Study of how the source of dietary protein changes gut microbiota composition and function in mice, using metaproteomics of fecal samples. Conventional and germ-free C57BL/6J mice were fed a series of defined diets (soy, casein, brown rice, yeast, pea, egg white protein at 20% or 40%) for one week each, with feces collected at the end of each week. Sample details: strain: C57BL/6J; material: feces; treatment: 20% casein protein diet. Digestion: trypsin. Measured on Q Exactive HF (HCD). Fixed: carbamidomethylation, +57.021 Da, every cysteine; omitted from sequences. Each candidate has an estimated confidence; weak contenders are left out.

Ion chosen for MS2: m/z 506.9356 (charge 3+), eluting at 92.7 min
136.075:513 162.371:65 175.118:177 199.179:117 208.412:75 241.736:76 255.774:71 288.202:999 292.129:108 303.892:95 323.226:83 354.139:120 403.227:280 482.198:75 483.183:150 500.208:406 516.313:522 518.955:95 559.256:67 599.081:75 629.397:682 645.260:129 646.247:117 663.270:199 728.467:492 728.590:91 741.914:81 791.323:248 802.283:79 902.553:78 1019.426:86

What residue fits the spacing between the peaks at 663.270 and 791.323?
The residue mass of glutamine (Q) is 128.059, which matches the gap of 128.053.

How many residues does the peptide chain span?
Residues: 12.

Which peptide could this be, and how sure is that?
1) QNQEYQVLLDIR, probability 0.99

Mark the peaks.
288.202 y2
629.397 y5
516.313 y4
136.075 Y immonium
728.467 y6
500.208 b4
403.227 y3
791.323 b6
663.270 b5
175.118 y1
483.183 b4-NH3
645.260 b5-H2O
354.139 b3-NH3
646.247 b5-NH3
292.129 internal-YQ
482.198 b4-H2O

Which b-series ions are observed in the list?
b4, b5 and b6.

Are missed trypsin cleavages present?
Missed cleavages: none.

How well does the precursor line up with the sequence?
A theoretical m/z of 506.9352 puts the error at +0.8 ppm.